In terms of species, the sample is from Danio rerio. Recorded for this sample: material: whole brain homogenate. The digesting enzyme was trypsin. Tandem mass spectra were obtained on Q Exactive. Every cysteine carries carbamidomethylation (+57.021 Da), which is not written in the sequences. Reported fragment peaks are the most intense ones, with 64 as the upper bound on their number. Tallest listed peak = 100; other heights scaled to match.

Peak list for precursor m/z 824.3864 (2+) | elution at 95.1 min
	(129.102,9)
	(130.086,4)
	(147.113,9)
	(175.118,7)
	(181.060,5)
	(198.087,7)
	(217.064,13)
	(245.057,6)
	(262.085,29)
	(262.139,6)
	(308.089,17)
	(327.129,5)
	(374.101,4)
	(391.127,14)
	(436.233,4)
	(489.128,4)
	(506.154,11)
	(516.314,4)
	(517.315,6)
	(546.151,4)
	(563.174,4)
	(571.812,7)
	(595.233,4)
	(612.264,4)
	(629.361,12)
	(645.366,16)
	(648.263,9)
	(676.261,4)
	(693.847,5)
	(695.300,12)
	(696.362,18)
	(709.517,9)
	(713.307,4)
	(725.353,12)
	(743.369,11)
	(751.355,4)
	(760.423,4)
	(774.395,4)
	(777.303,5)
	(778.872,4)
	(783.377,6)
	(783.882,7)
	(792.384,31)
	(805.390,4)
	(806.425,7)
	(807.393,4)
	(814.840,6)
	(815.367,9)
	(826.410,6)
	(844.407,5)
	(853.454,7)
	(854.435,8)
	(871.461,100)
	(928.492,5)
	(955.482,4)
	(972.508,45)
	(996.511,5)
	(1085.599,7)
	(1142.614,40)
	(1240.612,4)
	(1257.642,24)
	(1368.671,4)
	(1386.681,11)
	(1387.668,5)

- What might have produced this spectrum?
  {"M[+15.9949]NEDGLTPEQRVDK": 0.99}

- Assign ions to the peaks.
  - 147.113: y1
- 262.139: y2
- 645.366: y5
- 871.461: y7
- 436.233: y7^2+
- 972.508: y8
- 1085.599: y9
- 1142.614: y10
- 571.812: y10^2+
- 1257.642: y11
- 1386.681: y12
- 693.847: y12^2+
- 262.085: b2
- 391.127: b3
- 506.154: b4
- 563.174: b5
- 676.261: b6
- 777.303: b7
- 129.102: y1-H2O
- 130.086: y1-NH3
- 853.454: y7-H2O
- 854.435: y7-NH3
- 955.482: y8-NH3
- 1240.612: y11-NH3
- 1368.671: y12-H2O
- 198.087: b2-CH4SO
- 245.057: b2-NH3
- 327.129: b3-CH4SO
- 374.101: b3-NH3
- 489.128: b4-NH3
- 546.151: b5-NH3
- 612.264: b6-CH4SO
- 713.307: b7-CH4SO
- 648.263: a6
- 792.384: p-CH4SO^2+
- 725.353: int(PEQRVD)

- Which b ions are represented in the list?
  b2, b3, b4, b5, b6 and b7.

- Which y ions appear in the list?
  y1, y2, y5, y7, y8, y9, y10, y11 and y12.

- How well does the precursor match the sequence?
  The mass error is +0.8 ppm, as the calculated m/z is 824.3858.